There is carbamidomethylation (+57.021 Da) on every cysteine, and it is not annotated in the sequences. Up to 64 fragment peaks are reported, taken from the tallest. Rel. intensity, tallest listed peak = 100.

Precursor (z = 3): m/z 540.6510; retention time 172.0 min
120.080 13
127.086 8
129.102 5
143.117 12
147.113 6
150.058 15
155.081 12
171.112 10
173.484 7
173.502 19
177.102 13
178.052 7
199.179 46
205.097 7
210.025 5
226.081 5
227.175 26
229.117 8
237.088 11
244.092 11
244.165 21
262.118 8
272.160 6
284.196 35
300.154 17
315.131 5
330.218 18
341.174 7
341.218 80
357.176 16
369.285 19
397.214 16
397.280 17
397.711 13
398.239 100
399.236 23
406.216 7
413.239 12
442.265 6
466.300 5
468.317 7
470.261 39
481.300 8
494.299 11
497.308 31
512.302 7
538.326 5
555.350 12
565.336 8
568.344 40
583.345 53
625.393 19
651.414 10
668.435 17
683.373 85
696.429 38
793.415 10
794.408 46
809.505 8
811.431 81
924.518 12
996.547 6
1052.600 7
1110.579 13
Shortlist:
  ILGIIDAIQDAVGPPK (prob. 99%)
Formula: C74H126N18O22
Monoisotopic mass: 1618.9294 Da
Matched intensity: 71%
Bond coverage: 14 of 15
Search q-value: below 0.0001
Measured neutral mass: 1618.931 Da
Stretches of unproven order: none
Labelled peaks: 398.239 -> y4, 683.373 -> y7, 811.431 -> y8, 341.218 -> y3, 199.179 -> a2, 794.408 -> y8-NH3, 568.344 -> y6, 696.429 -> b7, 284.196 -> b3, 497.308 -> y5, 227.175 -> b2, 244.165 -> y2, 625.393 -> b6, 369.285 -> a4, 300.154 -> IDA internal, 668.435 -> a7, 397.280 -> b4, 357.176 -> IQD internal, 397.214 -> y8-H2O^2+, 1110.579 -> y11, 155.081 -> GP internal, 413.239 -> IIDA internal, 924.518 -> y9, 244.092 -> QD internal, 793.415 -> y8-H2O, 171.112 -> y3^2+, 127.086 -> GP-CO internal, 229.117 -> ID internal, 809.505 -> b8, 406.216 -> y8^2+, 1052.600 -> b10, 147.113 -> y1, 315.131 -> QDA internal, 129.102 -> y1-H2O

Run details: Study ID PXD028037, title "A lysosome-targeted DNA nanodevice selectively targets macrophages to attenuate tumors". Sample: Mus musculus. Cells lysed in 4% sodium deoxycholate, reduced with DTT, alkylated with iodoacetamide, trypsin digested overnight, SDC removed by TFA precipitation, desalted on Oasis HLB µElution plate; LC-MS/MS on Orbitrap Fusion Lumos. Proteins were proteolysed with trypsin. Instrument: Orbitrap Fusion Lumos (fragmentation by HCD).